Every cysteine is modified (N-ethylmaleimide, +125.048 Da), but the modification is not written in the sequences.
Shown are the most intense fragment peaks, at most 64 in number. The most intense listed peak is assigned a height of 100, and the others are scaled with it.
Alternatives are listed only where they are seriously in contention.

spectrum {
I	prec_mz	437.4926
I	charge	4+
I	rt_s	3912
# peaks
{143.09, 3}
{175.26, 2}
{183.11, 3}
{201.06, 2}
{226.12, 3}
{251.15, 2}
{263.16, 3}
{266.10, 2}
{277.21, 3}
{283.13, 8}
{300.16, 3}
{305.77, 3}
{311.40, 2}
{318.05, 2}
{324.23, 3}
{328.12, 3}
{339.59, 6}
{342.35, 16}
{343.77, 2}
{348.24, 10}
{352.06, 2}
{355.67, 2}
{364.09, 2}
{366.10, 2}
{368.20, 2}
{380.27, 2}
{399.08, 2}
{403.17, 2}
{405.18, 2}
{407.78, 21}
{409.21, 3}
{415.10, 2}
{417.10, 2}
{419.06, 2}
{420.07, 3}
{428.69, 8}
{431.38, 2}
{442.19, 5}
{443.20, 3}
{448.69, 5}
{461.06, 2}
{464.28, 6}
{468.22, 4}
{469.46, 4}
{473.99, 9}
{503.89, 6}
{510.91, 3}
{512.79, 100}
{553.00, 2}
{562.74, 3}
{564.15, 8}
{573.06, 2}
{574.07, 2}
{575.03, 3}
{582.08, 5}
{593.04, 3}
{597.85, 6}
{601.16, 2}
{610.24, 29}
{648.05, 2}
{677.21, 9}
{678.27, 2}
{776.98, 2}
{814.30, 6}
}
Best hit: VCPQGIPLHLFNRK (very strong)
Molecular formula: C80H127N23O19S
Backbone bonds with an ion: 9 of 13
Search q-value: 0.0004
Marked peaks:
ion	m/z
b2	328.12
y8+++	342.35
y6++	407.78
y3	417.10
y7++	464.28
y12+++	473.99
y8++	512.79
b4	553.00
y4	564.15
y10++	597.85
b5	610.24
y5	677.21
y5 iso1	678.27
y6	814.30

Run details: Cleavage enzyme: trypsin. Instrument: Orbitrap Fusion Lumos, HCD. Fragment masses are of low resolution, good to about 0.5 m/z.